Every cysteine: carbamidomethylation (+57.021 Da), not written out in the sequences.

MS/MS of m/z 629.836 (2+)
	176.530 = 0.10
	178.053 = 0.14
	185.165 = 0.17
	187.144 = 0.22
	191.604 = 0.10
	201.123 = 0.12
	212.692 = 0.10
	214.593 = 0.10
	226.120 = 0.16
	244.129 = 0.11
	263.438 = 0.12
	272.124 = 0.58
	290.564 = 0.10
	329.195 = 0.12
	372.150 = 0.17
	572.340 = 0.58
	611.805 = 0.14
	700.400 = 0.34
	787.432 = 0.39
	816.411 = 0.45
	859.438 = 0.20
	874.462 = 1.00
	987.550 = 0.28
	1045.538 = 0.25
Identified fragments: 572.340 -> y5, 700.400 -> y7, 787.432 -> y8, 874.462 -> y9, 987.550 -> y10, 272.124 -> b3, 244.129 -> a3, 201.123 -> int. LS, 226.120 -> int. PQ
ID: GDVLSSGAPQVTK
Reliability: 90%
Mods: none
Calculated mass: 1257.6565 Da
Share of listed intensity explained: 59%
Cleavages seen: 5 of 12
Order not shown by the fragments: G1-V3, G7-A8, P9-K13

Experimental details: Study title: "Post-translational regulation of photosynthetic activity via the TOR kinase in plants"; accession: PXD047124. This sample is of Nicotiana benthamiana origin. Conditions of this sample: material: leaf; treatment: biotin labelling; extract: streptavidin enrichment of biotinylated proteins. Peptides were generated by digestion with trypsin. MS2 spectra: HCD, acquired on Q Exactive.